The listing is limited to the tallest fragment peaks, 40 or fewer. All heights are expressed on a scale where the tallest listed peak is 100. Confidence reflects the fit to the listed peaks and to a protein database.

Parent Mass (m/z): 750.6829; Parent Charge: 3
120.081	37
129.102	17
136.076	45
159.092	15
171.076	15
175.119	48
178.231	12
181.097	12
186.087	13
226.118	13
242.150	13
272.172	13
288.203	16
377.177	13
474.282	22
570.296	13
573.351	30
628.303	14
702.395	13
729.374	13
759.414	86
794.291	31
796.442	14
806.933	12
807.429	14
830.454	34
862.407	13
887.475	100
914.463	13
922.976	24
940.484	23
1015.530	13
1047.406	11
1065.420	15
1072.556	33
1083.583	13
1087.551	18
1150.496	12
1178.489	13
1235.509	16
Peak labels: 887.475 (y8), 759.414 (y6), 175.119 (y1), 830.454 (y7), 1072.556 (y10), 794.291 (b6), 573.351 (y4), 922.976 (y17^2+), 474.282 (y3), 1235.509 (b11), 288.203 (y2), 159.092 (imm(W)), 1065.420 (b9), 807.429 (y15^2+ 13C), 914.463 (y17-NH3^2+), 1178.489 (b10), 1015.530 (y9), 702.395 (y5), 186.087 (int GQ), 1150.496 (a10), 806.933 (y15^2+), 1047.406 (b9-H2O)
Candidate sequences:
* [+43.0058]-DSC[+57.0215]TMRPSSLGQGAGEVWLR 0.80
Measured neutral mass: 2249.027 Da

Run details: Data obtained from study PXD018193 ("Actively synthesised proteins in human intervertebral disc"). The sample is from Homo sapiens. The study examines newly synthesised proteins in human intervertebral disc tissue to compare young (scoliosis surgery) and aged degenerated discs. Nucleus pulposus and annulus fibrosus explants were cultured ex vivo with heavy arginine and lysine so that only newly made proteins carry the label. The sample: material: annulus fibrosus; treatment: ex vivo explant culture with heavy arginine and lysine in hypoxia (1% oxygen); time: 7 days; medium: arginine- and lysine-free alpha-MEM with 10% dialysed FBS, Arg6 and Lys4. Proteins were cut into peptides with trypsin. Fragment spectra were generated by HCD and measured on Orbitrap Fusion Lumos.